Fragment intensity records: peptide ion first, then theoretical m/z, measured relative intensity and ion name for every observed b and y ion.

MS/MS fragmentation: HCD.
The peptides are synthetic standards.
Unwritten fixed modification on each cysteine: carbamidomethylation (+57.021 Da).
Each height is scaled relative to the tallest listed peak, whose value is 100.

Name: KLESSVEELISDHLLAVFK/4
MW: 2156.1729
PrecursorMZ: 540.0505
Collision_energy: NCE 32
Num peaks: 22
147.11 28 y1
294.18 39 y2
393.25 14 y3
414.26 13 y7²⁺
458.26 9 b4
464.29 22 y4
471.77 16 y8²⁺
515.29 100 y9²⁺
538.30 10 y14³⁺
545.29 61 b5
571.83 89 y10²⁺
577.37 14 y5
628.37 54 y11²⁺
644.36 63 b6
690.45 16 y6
692.90 44 y12²⁺
757.42 28 y13²⁺
773.40 38 b7
827.51 13 y7
902.45 39 b8
942.54 9 y8
1029.57 33 y9

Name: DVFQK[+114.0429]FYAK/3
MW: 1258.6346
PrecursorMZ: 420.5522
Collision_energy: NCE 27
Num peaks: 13
147.11 43 y1
215.10 58 b2
218.15 49 y2
362.17 7 b3
381.21 52 y3
385.71 9 y5²⁺
449.74 13 y6²⁺
490.23 4 b4
523.28 86 y7²⁺
528.28 73 y4
732.37 3 b5
770.42 100 y5
898.48 21 y6

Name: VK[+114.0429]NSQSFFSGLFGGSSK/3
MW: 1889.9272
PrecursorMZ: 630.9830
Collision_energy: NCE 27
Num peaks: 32
147.11 4 y1
234.14 3 y2
291.65 1 y6²⁺
321.18 3 y3
336.18 3 b5²⁺
342.21 4 b2
348.19 2 y7²⁺
378.20 6 y4
379.69 8 b6²⁺
420.22 5 y9²⁺
435.22 33 y5
453.23 3 b7²⁺
456.26 3 b3
493.75 8 y10²⁺
526.76 4 b8²⁺
543.29 3 b4
567.28 3 y11²⁺
570.28 4 b9²⁺
582.29 57 y6
655.33 3 b11²⁺
671.35 10 b5
695.37 15 y7
752.39 61 y8
758.38 28 b6
839.43 100 y9
905.45 36 b7
986.49 57 y10
1052.52 5 b8
1133.56 6 y11
1196.57 5 b10
1220.59 5 y12
1309.65 2 b11

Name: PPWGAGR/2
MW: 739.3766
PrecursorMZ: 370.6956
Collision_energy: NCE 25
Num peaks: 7
175.12 3 y1
195.11 3 b2
303.18 2 y3
322.17 100 y6²⁺
360.20 22 y4
546.28 28 y5
643.33 52 y6